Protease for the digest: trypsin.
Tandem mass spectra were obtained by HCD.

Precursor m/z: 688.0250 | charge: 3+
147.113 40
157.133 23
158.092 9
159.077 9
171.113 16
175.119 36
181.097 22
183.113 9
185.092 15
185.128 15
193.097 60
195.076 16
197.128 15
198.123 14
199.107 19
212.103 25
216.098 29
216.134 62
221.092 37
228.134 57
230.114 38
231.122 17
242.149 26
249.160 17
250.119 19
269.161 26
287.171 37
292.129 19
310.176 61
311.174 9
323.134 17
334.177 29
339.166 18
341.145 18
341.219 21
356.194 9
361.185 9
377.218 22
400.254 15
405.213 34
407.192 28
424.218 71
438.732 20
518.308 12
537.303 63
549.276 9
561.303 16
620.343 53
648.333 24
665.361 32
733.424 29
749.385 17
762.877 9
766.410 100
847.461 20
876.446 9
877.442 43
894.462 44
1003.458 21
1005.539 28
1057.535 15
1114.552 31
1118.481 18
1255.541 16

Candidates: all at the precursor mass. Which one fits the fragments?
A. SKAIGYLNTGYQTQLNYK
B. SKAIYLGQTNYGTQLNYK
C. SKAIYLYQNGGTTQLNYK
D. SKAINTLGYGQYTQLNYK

Option A: SKAIGYLNTGYQTQLNYK. The b and y ion matches total 16 for A, 10 for B, 9 for C and 12 for D.

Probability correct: 99%
Marked peaks:
766.410  y6
424.218  y3
537.303  y4
216.134  b2
310.176  y2
193.097  internal-GY-CO
228.134  internal-LN
620.343  b6
894.462  y7
877.442  y7-NH3
147.113  y1
230.114  internal-QT
221.092  internal-GY
287.171  b3
405.213  internal-AIGY
665.361  y5
1114.552  y9
334.177  internal-IGY
216.098  internal-NT
733.424  b7
1005.539  b10
407.192  y3-NH3
269.161  b3-H2O
242.149  internal-QL
212.103  internal-QT-H2O
648.333  y5-NH3
157.133  internal-AI-CO
847.461  b8
438.732  y7-H2O²⁺
292.129  internal-YQ
199.107  b2-NH3
749.385  y6-NH3
171.113  internal-IG
400.254  b4
185.128  internal-AI
1057.535  y8
198.123  b2-H2O
356.194  internal-QLN
159.077  internal-TG